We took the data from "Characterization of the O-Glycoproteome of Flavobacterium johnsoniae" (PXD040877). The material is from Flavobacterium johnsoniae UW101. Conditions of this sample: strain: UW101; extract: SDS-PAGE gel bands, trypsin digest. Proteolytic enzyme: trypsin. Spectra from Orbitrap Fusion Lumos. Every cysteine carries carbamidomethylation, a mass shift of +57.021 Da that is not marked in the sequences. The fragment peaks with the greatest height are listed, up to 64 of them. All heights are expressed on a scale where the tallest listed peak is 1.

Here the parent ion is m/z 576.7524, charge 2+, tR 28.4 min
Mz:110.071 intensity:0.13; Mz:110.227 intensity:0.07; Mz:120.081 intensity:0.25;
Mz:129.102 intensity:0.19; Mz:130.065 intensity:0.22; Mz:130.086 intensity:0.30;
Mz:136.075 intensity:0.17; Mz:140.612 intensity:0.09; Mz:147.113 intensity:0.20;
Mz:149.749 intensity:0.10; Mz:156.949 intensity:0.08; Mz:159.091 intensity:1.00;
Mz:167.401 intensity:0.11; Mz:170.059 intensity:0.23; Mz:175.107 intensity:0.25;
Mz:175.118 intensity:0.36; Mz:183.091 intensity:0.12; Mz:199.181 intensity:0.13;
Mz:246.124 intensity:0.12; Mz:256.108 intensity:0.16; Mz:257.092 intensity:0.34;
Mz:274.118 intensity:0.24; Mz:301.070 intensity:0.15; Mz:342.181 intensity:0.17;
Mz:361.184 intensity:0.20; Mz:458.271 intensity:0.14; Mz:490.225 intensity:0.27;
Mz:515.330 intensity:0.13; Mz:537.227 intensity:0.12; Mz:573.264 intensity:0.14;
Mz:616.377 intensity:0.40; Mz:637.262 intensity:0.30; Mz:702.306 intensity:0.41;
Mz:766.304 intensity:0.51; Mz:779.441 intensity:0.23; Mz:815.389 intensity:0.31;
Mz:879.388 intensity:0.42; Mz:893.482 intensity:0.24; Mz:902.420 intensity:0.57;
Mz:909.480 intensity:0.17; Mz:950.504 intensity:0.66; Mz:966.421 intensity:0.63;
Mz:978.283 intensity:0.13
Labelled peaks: W immonium at 159.091 | y1 at 175.118 | a2 at 246.124 | b2-H2O at 256.108 | b2 at 274.118 | y3 at 361.184 | y4 at 490.225 | y5-CH4SO at 573.264 | y5 at 637.262 | y6-CH4SO at 702.306 | y6 at 766.304 | y7-CH4SO at 815.389 | y7 at 879.388 | y8-CH4SO at 902.420 | y8 at 966.421
Peptide: WSIEM[+15.9949]EADR, 99%
PTMs: oxidation on M5
Precursor error: -1.3 ppm
From protein: Peptidase family M16 domain protein (Fjoh_2253, A5FHP1)
Residues: 133-141
Protein's organism: Flavobacterium johnsoniae
Order taken from the database: A7-D8